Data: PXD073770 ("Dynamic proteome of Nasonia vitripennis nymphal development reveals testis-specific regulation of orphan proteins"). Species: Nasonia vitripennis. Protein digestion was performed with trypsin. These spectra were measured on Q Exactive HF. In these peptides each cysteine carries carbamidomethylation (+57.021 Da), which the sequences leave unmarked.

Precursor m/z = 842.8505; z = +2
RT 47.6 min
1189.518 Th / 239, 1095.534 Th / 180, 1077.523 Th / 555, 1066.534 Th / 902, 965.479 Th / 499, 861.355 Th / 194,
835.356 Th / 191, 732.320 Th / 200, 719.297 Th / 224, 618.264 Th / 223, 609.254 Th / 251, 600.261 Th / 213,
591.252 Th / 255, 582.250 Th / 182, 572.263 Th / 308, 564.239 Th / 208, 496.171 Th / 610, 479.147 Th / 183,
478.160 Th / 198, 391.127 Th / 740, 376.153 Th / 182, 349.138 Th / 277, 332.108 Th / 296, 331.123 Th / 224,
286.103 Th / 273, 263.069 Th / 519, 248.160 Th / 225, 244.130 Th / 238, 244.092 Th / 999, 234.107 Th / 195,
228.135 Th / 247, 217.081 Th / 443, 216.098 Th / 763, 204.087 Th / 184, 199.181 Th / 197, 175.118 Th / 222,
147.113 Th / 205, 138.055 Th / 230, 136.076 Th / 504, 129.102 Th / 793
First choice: DSTGGSLNETNLM[Oxidation]DQS - highly likely, 90%
PTMs: oxidation on M13
Formula: C64H105N19O32S
Error: -1.7 ppm
Intensity explained: 43%
Bonds covered: 7 of 15
Source protein: TATA-binding protein interacting (TIP20) domain-containing protein (A0A7M7G789)
Species: Nasonia vitripennis
Observed mass: 1683.686 Da
Residues whose order the peaks leave open: D1-L7, T10-N11, Q15-S16
Fragment ions:
  234.107 y_2
  349.138 y_3
  496.171 y_4
  609.254 y_5
  618.264 b_7
  732.320 b_8
  861.355 b_9
  1189.518 b_12
  216.098 y_2-H2O
  217.081 y_2-NH3
  331.123 y_3-H2O
  332.108 y_3-NH3
  478.160 y_4-H2O
  479.147 y_4-NH3
  591.252 y_5-H2O
  286.103 b_3-H2O
  600.261 b_7-H2O
  376.153 internal LM[Oxidation]D
  391.127 internal M[Oxidation]DQ